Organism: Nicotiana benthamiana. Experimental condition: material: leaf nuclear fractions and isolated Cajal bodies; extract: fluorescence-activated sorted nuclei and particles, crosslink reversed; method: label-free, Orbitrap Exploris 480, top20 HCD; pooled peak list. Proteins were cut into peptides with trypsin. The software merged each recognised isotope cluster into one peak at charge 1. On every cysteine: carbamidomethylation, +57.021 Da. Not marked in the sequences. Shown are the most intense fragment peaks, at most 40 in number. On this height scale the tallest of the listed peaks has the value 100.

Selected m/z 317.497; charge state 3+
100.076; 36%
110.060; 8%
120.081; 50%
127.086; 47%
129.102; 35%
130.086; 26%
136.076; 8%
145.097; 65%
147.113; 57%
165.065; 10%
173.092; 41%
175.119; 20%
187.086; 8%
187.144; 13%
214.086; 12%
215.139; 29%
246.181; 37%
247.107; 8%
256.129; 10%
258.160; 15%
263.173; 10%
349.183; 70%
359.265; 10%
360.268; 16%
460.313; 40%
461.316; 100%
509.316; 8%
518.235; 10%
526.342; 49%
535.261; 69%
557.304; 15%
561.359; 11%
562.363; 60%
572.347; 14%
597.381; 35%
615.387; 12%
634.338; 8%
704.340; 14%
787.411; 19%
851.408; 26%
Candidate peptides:
1. VFM(+15.99)THATK [0.99]
PTMs: oxidation on M3 | Elemental formula: C42H67N11O12S | Monoisotopic mass: 949.4691 Da | Cleavages seen: 4 of 7 | Observed mass: 949.469 Da | Stretches of unproven order: T4-T7
What each peak is: 147.113: y1, 557.304: y5, 704.340: y6, 851.408: y7, 129.102: y1-H2O, 130.086: y1-NH3, 787.411: y7-CH4SO, 120.081: F immonium